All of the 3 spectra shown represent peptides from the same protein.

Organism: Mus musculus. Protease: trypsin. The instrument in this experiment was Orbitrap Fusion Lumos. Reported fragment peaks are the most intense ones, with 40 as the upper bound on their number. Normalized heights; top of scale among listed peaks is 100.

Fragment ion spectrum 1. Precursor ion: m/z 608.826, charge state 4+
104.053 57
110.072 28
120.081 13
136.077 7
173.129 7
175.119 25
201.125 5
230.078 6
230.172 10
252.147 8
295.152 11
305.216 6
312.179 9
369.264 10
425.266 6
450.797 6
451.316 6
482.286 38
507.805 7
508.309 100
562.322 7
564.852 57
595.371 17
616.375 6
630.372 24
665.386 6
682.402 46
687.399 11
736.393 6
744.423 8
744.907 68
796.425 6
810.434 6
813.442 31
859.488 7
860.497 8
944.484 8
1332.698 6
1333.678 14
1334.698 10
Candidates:
  [TMTpro]-K[TMTpro]YDLMNDMMSLGIHR (99%)
Fragment ions:
175.119  y1
312.179  y2
425.266  y3
482.286  y4
595.371  y5
682.402  y6
813.442  y7
944.484  y8
369.264  b1^2
450.797  b2^2
508.309  b3^2
564.852  b4^2
630.372  b5^2
687.399  b6^2
744.907  b7^2
810.434  b8^2
295.152  y2-17
736.393  b7-17^2
173.129  int(SL-28)
201.125  int(SL)
230.078  int(ND)
104.053  imm M
110.072  imm H
136.077  imm Y
305.216  cleaved tag

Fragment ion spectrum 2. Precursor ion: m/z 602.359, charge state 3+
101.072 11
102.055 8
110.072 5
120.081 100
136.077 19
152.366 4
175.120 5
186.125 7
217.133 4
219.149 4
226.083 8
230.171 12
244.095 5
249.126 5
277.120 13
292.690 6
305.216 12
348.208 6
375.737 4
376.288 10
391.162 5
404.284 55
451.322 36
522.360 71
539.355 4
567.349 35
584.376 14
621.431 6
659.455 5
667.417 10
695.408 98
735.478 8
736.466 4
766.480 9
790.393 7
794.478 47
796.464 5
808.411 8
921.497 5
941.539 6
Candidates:
  [TMTpro]-VYQVFENVAK[TMTpro] (99%)
Fragment ions:
451.322  y1
522.360  y2
621.431  y3
735.478  y4
404.284  b1
567.349  b2
695.408  b3
794.478  b4
941.539  b5
376.288  a1
539.355  a2
667.417  a3
766.480  a4
226.083  int(EN-18)
244.095  int(EN)
249.126  int(FE-28)
277.120  int(FE)
391.162  int(FEN)
101.072  imm Q
102.055  imm E
120.081  imm F
136.077  imm Y
305.216  cleaved tag

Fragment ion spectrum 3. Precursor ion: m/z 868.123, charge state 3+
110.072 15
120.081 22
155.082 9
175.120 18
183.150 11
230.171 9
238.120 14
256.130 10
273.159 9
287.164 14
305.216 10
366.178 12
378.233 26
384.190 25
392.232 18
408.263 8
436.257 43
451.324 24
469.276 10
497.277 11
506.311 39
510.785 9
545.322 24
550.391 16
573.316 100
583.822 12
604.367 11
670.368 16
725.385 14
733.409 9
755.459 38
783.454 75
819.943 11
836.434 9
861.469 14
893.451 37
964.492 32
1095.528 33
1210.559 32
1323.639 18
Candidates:
  [TMTpro]-MHPLPGTQLLDMAGGTGDIAFR (99%)
Fragment ions:
175.120  y1
506.311  y4
836.434  y8
893.451  y9
964.492  y10
1095.528  y11
1210.559  y12
1323.639  y13
436.257  b1
573.316  b2
287.164  b2^2
670.368  b3
783.454  b4
392.232  b4^2
583.822  b8^2
819.943  b12^2
510.785  b7-18^2
408.263  a1
545.322  a2
755.459  a4
155.082  int(PG)
238.120  int(PGT-18)
256.130  int(PGT)
384.190  int(PGTQ)
497.277  int(PGTQL)
110.072  imm H
120.081  imm F
305.216  cleaved tag

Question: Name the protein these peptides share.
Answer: 2-methoxy-6-polyprenyl-1,4-benzoquinol methylase, mitochondrial (Coq5, Q9CXI0).

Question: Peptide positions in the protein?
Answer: VYQVFENVAK (68-77), KYDLMNDMMSLGIHR (78-92), MHPLPGTQLLDMAGGTGDIAFR (102-123).

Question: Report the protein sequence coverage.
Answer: 47 of 327 residues, which is 14%.